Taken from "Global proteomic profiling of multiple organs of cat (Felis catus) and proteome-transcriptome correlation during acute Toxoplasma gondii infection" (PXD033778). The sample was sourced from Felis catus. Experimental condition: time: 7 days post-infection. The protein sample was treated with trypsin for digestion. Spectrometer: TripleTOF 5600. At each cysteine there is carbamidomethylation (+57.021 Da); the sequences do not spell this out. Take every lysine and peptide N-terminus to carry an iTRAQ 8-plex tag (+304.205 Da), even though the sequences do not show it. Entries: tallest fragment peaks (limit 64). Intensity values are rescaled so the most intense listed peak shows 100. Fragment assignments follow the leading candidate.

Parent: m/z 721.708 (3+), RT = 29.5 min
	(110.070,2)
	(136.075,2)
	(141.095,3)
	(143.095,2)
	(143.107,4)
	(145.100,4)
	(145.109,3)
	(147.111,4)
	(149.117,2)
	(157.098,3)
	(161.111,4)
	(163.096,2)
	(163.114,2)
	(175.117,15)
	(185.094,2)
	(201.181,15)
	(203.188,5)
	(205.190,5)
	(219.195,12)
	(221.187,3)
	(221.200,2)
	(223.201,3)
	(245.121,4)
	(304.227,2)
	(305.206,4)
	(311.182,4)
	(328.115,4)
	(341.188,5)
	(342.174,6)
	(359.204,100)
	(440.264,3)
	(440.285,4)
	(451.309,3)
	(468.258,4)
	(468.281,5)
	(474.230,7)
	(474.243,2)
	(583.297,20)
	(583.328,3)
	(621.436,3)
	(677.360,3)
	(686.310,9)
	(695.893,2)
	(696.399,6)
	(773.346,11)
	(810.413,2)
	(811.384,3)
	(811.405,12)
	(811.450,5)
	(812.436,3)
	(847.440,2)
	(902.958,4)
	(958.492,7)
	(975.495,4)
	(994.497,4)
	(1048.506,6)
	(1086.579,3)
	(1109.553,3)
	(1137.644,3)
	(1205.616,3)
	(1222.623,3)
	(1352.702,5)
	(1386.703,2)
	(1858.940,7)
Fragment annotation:
y1 +R	175.117
y3 +PS	359.204
y4 +D	474.230
y6 +PD	686.310
y7 +S	773.346
y9 +FK	1352.702
b1 +Y	468.281
b2 +D	583.297
b3 +L	696.399
b4 +D	811.405
b5 +F	958.492
b6++ +K	695.893
b10++	902.958
y2-NH3	245.121
y3-H2O	341.188
y3-NH3	342.174
a1	440.285
internal PDD	328.115
Y immonium	136.075
Match: YDLDFKSPDDPSR 99%
PTMs: only the fixed ones | Elemental formula: C82[13C]14H147N23[15N]2O31 | Theoretical neutral mass: 2162.1105 Da | Share of listed intensity explained: 58% | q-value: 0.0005 | Organism: Felis catus | Precursor neutral mass: 2162.102 Da | Order not fixed by the main ion series: P8-D9, P11-S12